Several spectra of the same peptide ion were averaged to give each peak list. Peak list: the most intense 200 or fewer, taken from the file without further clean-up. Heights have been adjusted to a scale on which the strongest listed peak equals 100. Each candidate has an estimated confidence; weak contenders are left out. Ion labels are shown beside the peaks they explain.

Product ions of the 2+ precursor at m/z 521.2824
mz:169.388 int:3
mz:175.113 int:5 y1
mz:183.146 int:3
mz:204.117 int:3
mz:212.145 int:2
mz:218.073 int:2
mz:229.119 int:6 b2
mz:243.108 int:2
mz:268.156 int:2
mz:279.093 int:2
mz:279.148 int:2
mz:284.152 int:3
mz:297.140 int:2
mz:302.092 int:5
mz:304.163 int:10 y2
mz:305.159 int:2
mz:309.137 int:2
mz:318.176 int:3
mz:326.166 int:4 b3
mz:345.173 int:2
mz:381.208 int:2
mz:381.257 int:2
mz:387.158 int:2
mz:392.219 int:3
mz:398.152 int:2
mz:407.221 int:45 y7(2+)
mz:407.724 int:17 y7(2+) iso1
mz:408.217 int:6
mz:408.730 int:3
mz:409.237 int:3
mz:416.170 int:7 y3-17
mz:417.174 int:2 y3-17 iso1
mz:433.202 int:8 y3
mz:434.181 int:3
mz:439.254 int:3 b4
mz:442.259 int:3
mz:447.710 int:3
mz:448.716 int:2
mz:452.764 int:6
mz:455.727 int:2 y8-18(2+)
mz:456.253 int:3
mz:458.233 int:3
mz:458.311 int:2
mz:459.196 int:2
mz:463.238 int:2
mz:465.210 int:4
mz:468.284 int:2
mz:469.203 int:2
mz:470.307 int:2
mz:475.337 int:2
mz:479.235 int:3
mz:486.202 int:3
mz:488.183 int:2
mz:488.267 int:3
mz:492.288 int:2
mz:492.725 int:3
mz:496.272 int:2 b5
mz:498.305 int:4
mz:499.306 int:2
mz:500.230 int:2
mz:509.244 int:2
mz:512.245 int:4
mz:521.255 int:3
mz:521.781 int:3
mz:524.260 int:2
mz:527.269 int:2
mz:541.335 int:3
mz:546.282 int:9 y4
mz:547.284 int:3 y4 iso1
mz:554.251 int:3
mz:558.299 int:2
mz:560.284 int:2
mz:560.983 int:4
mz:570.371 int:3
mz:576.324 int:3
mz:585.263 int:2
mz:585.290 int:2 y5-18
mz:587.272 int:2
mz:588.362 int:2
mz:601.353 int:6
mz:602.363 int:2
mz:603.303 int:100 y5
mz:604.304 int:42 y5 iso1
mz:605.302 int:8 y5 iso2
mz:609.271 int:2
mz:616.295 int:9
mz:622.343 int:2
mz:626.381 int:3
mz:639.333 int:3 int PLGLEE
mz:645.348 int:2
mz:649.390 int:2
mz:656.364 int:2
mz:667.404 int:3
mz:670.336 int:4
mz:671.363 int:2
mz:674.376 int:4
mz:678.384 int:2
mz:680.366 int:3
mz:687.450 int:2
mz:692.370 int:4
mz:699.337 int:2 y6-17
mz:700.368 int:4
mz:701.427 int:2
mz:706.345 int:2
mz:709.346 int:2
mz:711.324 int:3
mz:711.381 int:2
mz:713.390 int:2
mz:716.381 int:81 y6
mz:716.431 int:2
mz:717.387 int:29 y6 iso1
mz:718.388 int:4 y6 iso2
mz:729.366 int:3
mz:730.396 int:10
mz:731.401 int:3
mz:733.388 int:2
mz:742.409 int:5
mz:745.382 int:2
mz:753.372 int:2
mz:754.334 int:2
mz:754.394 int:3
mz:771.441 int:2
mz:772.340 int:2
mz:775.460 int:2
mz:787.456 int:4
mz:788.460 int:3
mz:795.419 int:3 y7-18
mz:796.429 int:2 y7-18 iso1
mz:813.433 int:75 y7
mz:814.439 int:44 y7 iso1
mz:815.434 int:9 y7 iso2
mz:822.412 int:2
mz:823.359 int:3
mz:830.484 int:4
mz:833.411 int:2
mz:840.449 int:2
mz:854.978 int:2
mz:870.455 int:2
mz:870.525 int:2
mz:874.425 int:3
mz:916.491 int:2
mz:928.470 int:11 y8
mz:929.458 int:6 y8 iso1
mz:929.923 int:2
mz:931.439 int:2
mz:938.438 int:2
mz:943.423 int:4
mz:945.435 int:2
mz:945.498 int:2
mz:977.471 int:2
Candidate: LDPLGLEER
Probability correct: 0.99
Modifications: none; Formula: C45H76N12O16; Calculated mass: 1040.5502 Da; Order taken from the database: none

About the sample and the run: The sample was taken from Zea mays. Peptides were fragmented with CID.